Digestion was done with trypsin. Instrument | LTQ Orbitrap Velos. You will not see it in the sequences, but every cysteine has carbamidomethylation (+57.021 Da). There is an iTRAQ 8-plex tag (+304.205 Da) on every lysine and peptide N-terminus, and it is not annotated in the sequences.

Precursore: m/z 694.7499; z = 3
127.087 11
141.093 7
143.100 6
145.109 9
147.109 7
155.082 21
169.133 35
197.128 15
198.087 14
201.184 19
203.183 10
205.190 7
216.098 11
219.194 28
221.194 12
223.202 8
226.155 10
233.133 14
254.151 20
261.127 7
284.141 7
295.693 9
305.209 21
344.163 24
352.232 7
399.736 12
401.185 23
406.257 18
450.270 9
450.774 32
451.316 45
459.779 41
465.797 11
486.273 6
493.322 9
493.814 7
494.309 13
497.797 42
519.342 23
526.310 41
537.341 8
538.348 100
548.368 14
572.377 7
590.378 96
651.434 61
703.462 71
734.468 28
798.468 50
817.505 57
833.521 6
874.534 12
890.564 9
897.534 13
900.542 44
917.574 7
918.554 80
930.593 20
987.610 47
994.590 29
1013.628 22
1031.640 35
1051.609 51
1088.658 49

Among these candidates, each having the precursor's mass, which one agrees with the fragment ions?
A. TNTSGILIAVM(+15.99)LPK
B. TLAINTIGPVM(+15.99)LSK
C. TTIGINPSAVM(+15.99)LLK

(B)

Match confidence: very high, 99%
Matched peaks: 451.316 (y1 +K) | 538.348 (y2 +S) | 651.434 (y3 +L) | 798.468 (y4 +M(+15.99)) | 399.736 (y4(2+)) | 897.534 (y5 +V) | 994.590 (y6 +P) | 497.797 (y6(2+)) | 1051.609 (y7 +G) | 526.310 (y7(2+)) | 406.257 (b1 +T) | 519.342 (b2 +L) | 590.378 (b3 +A) | 703.462 (b4 +I) | 817.505 (b5 +N) | 918.554 (b6 +T) | 1031.640 (b7 +I) | 1088.658 (b8 +G) | 734.468 (y4-CH4SO) | 930.593 (y6-CH4SO) | 465.797 (y6-CH4SO(2+)) | 987.610 (y7-CH4SO) | 494.309 (y7-CH4SO(2+)) | 900.542 (b6-H2O) | 1013.628 (b7-H2O) | 127.087 (int. GP-CO) | 155.082 (int. GP) | 169.133 (int. PV-CO) | 197.128 (int. PV) | 198.087 (int. NT-H2O) | 216.098 (int. NT) | 233.133 (int. M(+15.99)L-CO) | 254.151 (int. GPV) | 261.127 (int. M(+15.99)L) | 344.163 (int. PVM(+15.99)) | 401.185 (int. GPVM(+15.99)) | 305.209 (cleaved tag)